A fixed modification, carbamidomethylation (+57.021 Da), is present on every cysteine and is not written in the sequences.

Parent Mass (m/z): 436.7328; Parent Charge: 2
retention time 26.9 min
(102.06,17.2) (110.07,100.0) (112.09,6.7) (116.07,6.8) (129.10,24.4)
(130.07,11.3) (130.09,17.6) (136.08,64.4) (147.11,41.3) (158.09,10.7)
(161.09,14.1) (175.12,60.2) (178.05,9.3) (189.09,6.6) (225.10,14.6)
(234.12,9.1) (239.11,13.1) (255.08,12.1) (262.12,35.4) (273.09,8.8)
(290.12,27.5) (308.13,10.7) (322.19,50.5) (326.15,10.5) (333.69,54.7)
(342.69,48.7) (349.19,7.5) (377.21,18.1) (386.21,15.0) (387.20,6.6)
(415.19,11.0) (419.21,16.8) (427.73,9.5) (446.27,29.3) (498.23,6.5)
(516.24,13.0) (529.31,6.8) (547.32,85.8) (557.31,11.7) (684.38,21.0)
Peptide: TSHTATVR
Conf.: firm
Modifications: none | Chemical formula: C35H61N13O13 | Theoretical neutral mass: 871.4512 Da | Precursor mass error: -0.2 ppm | Bond coverage: 5 of 7 | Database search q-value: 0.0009 | From protein: K Homology domain-containing protein (A0A8R2QUL6) | Location: 720-727 | Taxon: Bombyx mori | Measured neutral mass: 871.451 Da | Residues whose order the peaks leave open: A5-V7
What each peak is:
110.07,immonium H
112.09,immonium R-NH3
158.09,y1-NH3
161.09,a2
175.12,y1
189.09,b2
225.10,internal SH
239.11,internal HT
308.13,b3-H2O
326.15,b3
333.69,y6-H2O²⁺
342.69,y6²⁺
377.21,y7-H2O²⁺
386.21,y7²⁺
427.73,precursor-H2O²⁺
446.27,y4
529.31,y5-H2O
547.32,y5
684.38,y6

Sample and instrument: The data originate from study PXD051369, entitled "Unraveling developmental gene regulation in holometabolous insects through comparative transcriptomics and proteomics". Sample source (organism): Bombyx mori. Recorded for this sample: material: whole animal; time: pupa, day 3 post-pupation; stage: pupa. The peptides result from digestion with trypsin. Instrument used: Orbitrap Exploris 480. Fragmentation used: HCD.